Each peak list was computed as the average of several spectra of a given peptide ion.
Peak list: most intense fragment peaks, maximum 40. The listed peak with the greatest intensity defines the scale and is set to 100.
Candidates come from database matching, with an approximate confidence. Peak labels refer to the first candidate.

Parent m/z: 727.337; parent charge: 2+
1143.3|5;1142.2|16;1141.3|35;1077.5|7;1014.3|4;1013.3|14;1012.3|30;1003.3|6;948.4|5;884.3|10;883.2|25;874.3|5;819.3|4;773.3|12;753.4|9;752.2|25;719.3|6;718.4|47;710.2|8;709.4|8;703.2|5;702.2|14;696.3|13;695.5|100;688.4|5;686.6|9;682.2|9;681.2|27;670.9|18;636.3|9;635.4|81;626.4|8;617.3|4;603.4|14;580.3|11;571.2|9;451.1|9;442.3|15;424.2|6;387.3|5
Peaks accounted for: 451.1 y3 +M[+15.9949]ER, 580.3 y4 +E, 681.2 y5 +T, 752.2 y6 +A, 883.2 y7 +M, 1012.3 y8 +E, 1141.3 y9 +E, 635.4 y10²⁺ +K, 670.9 y11²⁺ +A, 571.2 b5, 702.2 b6 +M, 773.3 b7 +A, 874.3 b8 +T, 1003.3 b9 +E, 424.2 b4-H2O, 442.3 b4 or y7²⁺, 718.4 precursor-H2O²⁺, 682.2 y5+i, 703.2 b6+i, 884.3 y7+i, 1013.3 y8+i, 1142.2 y9+i
Possible sequences:
  IAKEEMATEM[+15.9949]ER 99%
Mods: oxidation on M10
Chemical formula: C58H100N16O23S2
Calculated monoisotopic mass: 1452.6589 Da
Intensity explained: 66%
Bonds covered: 9 of 11

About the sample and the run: Sample origin: Escherichia coli. The method of fragmentation was CID. Low-resolution MS/MS; allow 0.5 m/z on fragment masses.